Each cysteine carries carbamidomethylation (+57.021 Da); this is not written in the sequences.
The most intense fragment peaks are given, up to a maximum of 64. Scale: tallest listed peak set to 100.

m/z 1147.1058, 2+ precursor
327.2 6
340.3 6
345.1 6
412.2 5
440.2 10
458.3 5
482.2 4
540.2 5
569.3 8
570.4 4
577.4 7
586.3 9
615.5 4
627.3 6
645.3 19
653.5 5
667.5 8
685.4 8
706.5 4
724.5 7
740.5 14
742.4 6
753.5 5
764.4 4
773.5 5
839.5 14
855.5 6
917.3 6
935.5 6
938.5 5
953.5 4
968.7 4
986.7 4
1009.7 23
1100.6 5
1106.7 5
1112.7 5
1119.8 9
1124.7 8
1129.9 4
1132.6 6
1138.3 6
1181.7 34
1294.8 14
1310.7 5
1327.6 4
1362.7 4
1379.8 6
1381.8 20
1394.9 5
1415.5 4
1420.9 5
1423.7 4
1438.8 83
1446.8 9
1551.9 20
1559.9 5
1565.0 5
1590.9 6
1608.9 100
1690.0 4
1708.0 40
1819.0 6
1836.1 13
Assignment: DAGTLQVGIGSLGDAVVYSTLTR
Assignment confidence: confident, 99%
Elemental formula: C99H165N27O35 | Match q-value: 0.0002
Fragment assignments:
327.2 → b4-H2O+
345.1 → b4+
440.2 → b5-H2O+
458.3 → b5+
569.3 → b6-NH3+
570.4 → b6-NH3+ isotope
577.4 → y5+
586.3 → b6+
667.5 → b7-H2O+
685.4 → b7+
724.5 → b8-H2O+
740.5 → y6+
742.4 → b8+
839.5 → y7+
855.5 → b9+
938.5 → y8+
1009.7 → y9+
1106.7 → y10-H2O+
1112.7 → b12+
1124.7 → y10+
1138.3 → precursor-H2O++
1181.7 → y11+
1294.8 → y12+
1381.8 → y13+
1420.9 → y14-H2O+
1438.8 → y14+
1551.9 → y15+
1590.9 → y16-H2O+
1608.9 → y16+
1690.0 → y17-H2O+
1708.0 → y17+
1819.0 → y18-NH3+
1836.1 → y18+

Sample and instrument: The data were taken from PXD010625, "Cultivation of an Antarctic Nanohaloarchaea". Sample details: run type: fraction series; organism: Candidatus Nanohaloarchaeum antarcticus with Halorubrum lacusprofundi (enrichment co-culture); material: cells (whole cell protein extract); extract: SDS-PAGE gel slice, in-gel trypsin digest; fraction: gel slice 52-95 kDa. The proteins had been digested by trypsin. These spectra were measured on Orbitrap Fusion Lumos. Low-resolution MS/MS; allow 0.5 m/z on fragment masses.